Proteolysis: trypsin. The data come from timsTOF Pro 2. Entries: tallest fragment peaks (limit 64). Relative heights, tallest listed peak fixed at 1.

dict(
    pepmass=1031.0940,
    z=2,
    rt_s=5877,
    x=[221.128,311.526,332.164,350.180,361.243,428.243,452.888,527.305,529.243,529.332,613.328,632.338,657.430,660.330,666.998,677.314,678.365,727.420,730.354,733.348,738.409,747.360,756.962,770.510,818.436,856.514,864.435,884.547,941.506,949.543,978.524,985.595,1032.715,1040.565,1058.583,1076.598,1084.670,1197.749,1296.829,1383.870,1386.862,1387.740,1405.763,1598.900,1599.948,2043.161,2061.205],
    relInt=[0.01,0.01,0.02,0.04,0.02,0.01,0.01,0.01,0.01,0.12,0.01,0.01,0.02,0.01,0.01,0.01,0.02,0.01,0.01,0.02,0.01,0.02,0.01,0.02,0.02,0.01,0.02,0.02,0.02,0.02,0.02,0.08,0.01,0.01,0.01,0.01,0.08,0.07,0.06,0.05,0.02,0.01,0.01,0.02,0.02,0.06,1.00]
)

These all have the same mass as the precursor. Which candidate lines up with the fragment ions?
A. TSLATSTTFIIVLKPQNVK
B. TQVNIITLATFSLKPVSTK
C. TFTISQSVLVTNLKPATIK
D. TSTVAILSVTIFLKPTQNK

C, namely TFTISQSVLVTNLKPATIK.

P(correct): 99%
Annotation:
  361.243 y3
  529.332 y5
  657.430 y6
  770.510 y7
  884.547 y8
  985.595 y9
  1084.670 y10
  1197.749 y11
  1296.829 y12
  1383.870 y13
  856.514 y16++
  864.435 b8
  1076.598 b10
  332.164 b3-H2O
  660.330 b6-H2O
  747.360 b7-H2O
  1058.583 b10-H2O
  1387.740 b13-NH3
  949.543 b18-NH3++
  221.128 a2